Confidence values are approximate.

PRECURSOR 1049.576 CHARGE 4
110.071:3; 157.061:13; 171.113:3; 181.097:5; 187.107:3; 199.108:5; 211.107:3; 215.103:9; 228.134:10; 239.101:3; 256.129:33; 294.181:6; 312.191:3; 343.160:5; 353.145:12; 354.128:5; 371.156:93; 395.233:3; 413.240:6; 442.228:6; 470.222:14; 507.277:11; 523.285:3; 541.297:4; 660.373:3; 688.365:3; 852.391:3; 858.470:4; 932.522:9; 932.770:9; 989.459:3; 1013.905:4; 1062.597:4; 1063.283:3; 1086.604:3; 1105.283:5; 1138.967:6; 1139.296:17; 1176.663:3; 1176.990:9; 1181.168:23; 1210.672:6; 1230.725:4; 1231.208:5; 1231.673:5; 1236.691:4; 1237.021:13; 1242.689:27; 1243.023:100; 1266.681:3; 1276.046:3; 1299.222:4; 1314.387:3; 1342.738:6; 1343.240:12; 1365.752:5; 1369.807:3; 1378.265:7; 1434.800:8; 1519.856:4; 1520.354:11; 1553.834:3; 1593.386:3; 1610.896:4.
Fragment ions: 110.071 (H immonium), 157.061 (b1), 171.113 (internal GI), 181.097 (internal PT-H2O), 187.107 (internal VD-CO), 199.108 (internal PT), 215.103 (internal VD), 228.134 (a2), 239.101 (b2-NH3), 256.129 (b2), 294.181 (internal PTL-H2O), 312.191 (internal PTL), 343.160 (a3), 353.145 (b3-H2O), 354.128 (b3-NH3), 371.156 (b3), 413.240 (internal PTLT), 442.228 (a4), 470.222 (b4), 507.277 (y5), 541.297 (internal PTLTGA), 852.391 (y8), 989.459 (y9), 1062.597 (y30 3+), 1105.283 (y32 3+), 1138.967 (y33 3+), 1139.296 (y33 3+ iso1), 1176.663 (y34 3+), 1176.990 (y34 3+ iso1), 1181.168 (y22 2+), 1242.689 (y36 3+), 1243.023 (y36 3+ iso1), 1299.222 (y24 2+), 1342.738 (y25 2+), 1343.240 (y25 2+ iso1), 1378.265 (y26 2+), 1434.800 (y27 2+), 1519.856 (y29 2+), 1520.354 (y29 2+ iso1), 1553.834 (y15), 1593.386 (y30 2+)
Peptide matches:
1. [Formyl]-QVDVPTLTGAFGILASHVPTLQVLRPGLVVVHTEDGTTTK - toss-up, 40%
Measured neutral mass: 4194.275 Da

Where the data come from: The biological source of the sample is Mus musculus. The sample: genotype: wild type; material: heart; extract: integral membrane fraction (carbonate-extracted); time: adult. Proteins were digested with trypsin.